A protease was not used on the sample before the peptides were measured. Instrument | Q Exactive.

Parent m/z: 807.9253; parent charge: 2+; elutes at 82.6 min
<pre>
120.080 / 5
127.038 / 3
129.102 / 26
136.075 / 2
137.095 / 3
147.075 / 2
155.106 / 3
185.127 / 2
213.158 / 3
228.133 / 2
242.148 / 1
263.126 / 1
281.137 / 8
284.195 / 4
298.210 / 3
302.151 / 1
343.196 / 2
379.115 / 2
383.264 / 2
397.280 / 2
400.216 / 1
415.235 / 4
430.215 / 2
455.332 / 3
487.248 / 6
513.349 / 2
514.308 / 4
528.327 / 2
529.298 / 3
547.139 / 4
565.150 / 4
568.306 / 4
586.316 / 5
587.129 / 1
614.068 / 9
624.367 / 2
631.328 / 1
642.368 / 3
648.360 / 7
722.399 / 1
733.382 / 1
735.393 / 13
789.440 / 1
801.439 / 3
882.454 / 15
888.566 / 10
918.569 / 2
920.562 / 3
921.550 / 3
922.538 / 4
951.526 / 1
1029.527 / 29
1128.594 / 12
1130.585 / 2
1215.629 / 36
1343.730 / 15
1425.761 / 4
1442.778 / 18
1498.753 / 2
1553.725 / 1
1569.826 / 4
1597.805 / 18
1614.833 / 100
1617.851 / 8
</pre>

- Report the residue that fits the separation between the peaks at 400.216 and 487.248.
  A gap of 87.032 fits serine (S), residue mass 87.032.

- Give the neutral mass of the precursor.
  It is 1613.836 Da, since (m/z − 1.00728) × 2 gives that value.

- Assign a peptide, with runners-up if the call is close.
  GDVKSVFFSPFRMV-[-0.9840] (secure)

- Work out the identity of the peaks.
  1614.833: p
1215.629: y10
1029.527: y8
1442.778: y12
1343.730: y11
882.454: y7
735.393: y6
1128.594: y9
648.360: y5
487.248: b5
120.080: immonium F
586.316: b6
1425.761: y12-17
568.306: b6-18
343.196: int(DVK)
1498.753: b13
400.216: b4
631.328: y5-17
733.382: b7

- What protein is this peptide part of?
  Neuropeptide-Like Protein (nlp-52, Q20348), residues 34 to 47.

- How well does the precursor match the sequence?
  The calculated m/z equals 807.9267; accordingly, the error equals -1.7 ppm.

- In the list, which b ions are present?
  b4, b5, b6, b7 and b13.